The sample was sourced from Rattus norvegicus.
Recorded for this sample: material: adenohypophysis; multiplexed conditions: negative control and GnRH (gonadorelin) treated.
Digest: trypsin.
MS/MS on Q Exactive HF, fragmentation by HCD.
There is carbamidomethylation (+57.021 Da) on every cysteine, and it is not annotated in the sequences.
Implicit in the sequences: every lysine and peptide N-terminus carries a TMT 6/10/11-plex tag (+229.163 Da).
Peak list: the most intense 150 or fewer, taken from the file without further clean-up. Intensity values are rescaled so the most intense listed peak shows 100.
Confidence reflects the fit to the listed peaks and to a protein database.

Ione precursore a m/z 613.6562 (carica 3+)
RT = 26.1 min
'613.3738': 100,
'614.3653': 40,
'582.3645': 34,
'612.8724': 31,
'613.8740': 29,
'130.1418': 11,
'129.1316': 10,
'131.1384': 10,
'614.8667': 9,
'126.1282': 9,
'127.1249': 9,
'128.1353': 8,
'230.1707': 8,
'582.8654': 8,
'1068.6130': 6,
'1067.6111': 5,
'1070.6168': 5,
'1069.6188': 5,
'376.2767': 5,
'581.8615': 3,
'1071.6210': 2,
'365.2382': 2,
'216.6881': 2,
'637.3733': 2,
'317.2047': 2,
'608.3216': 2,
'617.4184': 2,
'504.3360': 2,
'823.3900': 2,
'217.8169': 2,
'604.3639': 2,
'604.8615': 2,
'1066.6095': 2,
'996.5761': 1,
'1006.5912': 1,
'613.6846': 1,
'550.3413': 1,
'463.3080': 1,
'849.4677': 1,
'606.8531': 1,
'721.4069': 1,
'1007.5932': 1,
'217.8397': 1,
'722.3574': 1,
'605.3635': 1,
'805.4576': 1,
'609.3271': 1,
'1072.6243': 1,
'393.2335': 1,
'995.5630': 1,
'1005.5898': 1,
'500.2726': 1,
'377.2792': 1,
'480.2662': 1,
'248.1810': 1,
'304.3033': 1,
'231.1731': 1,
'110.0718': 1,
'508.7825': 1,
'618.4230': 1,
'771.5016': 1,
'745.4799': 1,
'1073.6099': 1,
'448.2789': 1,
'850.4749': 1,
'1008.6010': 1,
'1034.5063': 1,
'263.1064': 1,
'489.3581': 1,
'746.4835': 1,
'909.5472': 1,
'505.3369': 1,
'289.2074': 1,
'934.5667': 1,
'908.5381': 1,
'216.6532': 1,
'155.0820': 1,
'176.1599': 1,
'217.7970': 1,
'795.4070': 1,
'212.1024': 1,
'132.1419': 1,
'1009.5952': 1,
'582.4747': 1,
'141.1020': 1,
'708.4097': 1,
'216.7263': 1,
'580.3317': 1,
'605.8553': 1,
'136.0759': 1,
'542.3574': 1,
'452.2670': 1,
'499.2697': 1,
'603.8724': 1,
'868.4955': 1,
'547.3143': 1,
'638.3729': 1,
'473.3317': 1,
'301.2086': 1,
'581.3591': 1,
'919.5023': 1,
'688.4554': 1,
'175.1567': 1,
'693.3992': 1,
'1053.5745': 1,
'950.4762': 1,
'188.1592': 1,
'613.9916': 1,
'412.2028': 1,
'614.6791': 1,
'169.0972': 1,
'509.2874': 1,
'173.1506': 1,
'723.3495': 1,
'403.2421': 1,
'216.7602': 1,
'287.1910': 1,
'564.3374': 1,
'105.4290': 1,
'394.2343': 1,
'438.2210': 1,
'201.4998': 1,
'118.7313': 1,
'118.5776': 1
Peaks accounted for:
y1 +K 376.2767
y2 +S 463.3080
y3 +S 550.3413
y4 +S 637.3733
y5 +A 708.4097
y6 +P 805.4576
y8 +GG 919.5023
y9^2+ +P 508.7825
b1 +A 301.2086
b2 +F 448.2789
b4 +CN 722.3574
b5 +T 823.3900
b8 +PGG 1034.5063
y9-17^2+ 500.2726
a5 795.4070
intact tag 230.1707
reporter 126.1282
reporter 127.1249
reporter 128.1353
reporter 129.1316
reporter 130.1418
reporter 131.1384
reporter 13C 132.1419
intact tag 13C 231.1731
y1 13C 377.2792
y9^2+ 13C 509.2874
y4 13C 638.3729
Peptide: AFCNTPGGPASSSK
Posterior probability: 0.90
Modified residues: only the fixed ones; Molecular formula: C73[13C]8H129N19[15N]2O25S; Precursor mass error: +3.8 ppm; Bond coverage: 11 of 13; Protein: Oxysterol-binding protein (Osbp2, D3ZHG4); Location: 402-415